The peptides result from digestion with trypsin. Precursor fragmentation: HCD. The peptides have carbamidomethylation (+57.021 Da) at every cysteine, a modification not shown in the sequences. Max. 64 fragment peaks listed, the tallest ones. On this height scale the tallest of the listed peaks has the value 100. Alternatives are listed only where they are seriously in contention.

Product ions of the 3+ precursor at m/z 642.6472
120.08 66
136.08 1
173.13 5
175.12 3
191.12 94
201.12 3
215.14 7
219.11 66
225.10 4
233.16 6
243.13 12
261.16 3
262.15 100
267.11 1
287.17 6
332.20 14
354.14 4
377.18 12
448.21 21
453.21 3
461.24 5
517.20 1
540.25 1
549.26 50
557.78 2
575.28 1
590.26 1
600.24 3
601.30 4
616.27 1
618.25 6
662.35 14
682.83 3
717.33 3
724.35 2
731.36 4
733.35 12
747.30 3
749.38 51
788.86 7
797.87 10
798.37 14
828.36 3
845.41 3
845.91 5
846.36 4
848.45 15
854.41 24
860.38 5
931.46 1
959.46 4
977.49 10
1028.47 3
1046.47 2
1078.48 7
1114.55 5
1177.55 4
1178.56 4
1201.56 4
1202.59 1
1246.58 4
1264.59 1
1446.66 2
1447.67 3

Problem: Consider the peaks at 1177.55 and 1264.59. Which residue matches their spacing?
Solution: Here the gap is 87.04, a match for serine (S) with its residue mass of 87.03.

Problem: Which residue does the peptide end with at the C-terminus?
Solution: Arginine (R)

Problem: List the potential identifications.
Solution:
1) AFLQ(+0.98)TYSHEVSLTADSR 99%

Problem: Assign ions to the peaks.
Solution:
120.08,imm. F
136.08,imm. Y
173.13,int SL-CO
175.12,y1
191.12,a2
201.12,int SL
215.14,int LT
219.11,b2
225.10,int SH
233.16,int FL-CO
243.13,int LQ(+0.98)
261.16,int FL
262.15,y2
267.11,int HE
332.20,b3
354.14,int SHE
377.18,y3
448.21,y4
453.21,int SHEV
461.24,b4
517.20,int YSHE
549.26,y5
557.78,y10++
601.30,y11++
662.35,y6
682.83,y12++
724.35,y13-H2O++
731.36,y7-H2O
733.35,y13++
749.38,y7
788.86,y14-H2O++
797.87,y14++
798.37,y14++ M+1
845.41,y15-H2O++
845.91,y15-H2O++ M+1
848.45,y8
854.41,y15++
977.49,y9
1078.48,b9
1114.55,y10
1177.55,b10
1178.56,b10 M+1
1246.58,b11-H2O
1264.59,b11
1447.67,y13-H2O

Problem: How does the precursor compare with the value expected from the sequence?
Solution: That is an error of +1.6 ppm, since the calculated m/z is 642.6462.

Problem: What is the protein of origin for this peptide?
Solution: Protocadherin gamma-A1 (PCDHGA1, Q9Y5H4), residues 748 to 764 (other genes whose proteins hold it: 7).

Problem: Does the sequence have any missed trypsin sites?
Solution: Count: 0.